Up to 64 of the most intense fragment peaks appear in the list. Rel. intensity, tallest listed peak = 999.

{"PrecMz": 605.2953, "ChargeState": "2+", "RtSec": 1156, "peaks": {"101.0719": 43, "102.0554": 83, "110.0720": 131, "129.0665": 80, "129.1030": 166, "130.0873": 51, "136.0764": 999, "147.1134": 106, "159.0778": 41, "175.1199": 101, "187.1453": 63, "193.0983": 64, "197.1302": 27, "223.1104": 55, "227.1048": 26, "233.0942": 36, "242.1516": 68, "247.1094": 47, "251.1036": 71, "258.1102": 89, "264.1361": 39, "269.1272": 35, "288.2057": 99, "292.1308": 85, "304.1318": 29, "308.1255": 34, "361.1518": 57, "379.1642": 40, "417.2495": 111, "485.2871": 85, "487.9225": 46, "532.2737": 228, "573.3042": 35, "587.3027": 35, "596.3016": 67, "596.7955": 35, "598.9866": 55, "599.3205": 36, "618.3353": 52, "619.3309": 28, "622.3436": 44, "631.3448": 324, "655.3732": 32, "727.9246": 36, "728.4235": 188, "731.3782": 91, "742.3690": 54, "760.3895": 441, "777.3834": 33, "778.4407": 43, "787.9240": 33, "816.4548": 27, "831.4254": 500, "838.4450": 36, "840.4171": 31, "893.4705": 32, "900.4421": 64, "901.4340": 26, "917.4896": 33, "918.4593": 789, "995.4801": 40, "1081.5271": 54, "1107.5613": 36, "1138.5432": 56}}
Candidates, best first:
1. AGYSAEVDELR: 0.99
Modified residues: none | Calculated monoisotopic mass: 1208.5673 Da | Error: +7.2 ppm | Matched intensity: 67% | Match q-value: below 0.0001 | Protein: DNA mismatch repair protein MutS (mutS, A0A8S0WGJ1) | Measured neutral mass: 1208.576 Da
Marked peaks:
101.07 a2
102.06 E immonium
129.07 b2
136.08 Y immonium
159.08 internal SA
175.12 y1
223.11 internal YS-CO
233.09 internal YS-H2O
251.10 internal YS
264.14 a3
288.21 y2
292.13 b3
308.13 internal GYS
361.15 b4-H2O
379.16 b4
417.25 y3
532.27 y4
631.34 y5
760.39 y6
831.43 y7
900.44 y8-H2O
901.43 y8-NH3
918.46 y8
1081.53 y9
1138.54 y10

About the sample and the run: The sample comes from Acididesulfobacillus acetoxydans. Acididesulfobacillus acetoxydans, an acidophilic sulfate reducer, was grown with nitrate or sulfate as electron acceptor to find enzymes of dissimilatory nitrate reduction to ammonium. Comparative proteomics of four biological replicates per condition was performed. The digest was prepared with trypsin. Acquisition details: instrument Orbitrap Exploris 480, fragmentation HCD.